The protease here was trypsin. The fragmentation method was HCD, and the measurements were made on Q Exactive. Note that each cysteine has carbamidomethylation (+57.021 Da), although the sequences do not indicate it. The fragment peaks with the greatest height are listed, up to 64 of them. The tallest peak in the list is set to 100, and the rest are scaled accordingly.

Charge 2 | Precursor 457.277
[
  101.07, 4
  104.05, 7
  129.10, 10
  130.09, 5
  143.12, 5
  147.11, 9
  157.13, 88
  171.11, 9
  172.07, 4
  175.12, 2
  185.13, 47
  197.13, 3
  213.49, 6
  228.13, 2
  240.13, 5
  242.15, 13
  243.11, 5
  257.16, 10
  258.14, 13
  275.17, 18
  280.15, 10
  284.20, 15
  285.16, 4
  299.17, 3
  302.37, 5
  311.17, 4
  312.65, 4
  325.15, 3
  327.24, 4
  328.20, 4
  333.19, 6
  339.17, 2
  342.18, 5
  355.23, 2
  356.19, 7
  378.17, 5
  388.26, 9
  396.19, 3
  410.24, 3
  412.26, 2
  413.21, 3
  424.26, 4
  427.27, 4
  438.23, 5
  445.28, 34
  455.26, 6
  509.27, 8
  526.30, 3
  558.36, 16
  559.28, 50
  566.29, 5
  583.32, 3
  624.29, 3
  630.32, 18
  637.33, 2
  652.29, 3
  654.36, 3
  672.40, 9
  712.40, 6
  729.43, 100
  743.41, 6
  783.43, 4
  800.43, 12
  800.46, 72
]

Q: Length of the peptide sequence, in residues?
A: 9 amino acid residues.

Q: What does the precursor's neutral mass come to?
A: Using (m/z − 1.00728) × 2, the mass is 912.539 Da.

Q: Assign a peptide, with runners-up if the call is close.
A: LAGNIGLQK
How sure: firm, 99%

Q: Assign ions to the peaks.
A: 729.43 (y7), 157.13 (a2), 800.46 (y8), 185.13 (b2), 445.28 (y4), 275.17 (y2), 558.36 (y5), 284.20 (int(IGL)), 258.14 (y2-NH3), 242.15 (b3), 257.16 (y2-H2O), 129.10 (y1-H2O), 147.11 (y1), 171.11 (int(IG)), 388.26 (y3), 672.40 (y6), 509.27 (b6-NH3), 356.19 (b4), 712.40 (y7-NH3), 342.18 (int(GNIG)), 243.11 (int(AGN)), 143.12 (int(IG-CO)), 130.09 (y1-NH3), 783.43 (y8-NH3), 285.16 (int(GNI)), 328.20 (a4), 172.07 (int(GN)), 427.27 (y4-H2O), 101.07 (immonium Q), 526.30 (b6), 299.17 (int(GLQ)), 228.13 (int(NI)), 412.26 (int(IGLQ)), 339.17 (b4-NH3)

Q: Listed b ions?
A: b2, b3, b4 and b6.

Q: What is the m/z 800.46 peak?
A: m/z 800.46 is assigned as y8, that is, the last 8 residues (AGNIGLQK), charge 1+.

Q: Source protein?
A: Putative auto-transporter adhesin head GIN domain-containing protein (I8Y58_003047, A0AAN5R6I1), residues 146 to 154 (other genes whose proteins hold it: 5).

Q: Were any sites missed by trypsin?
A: No.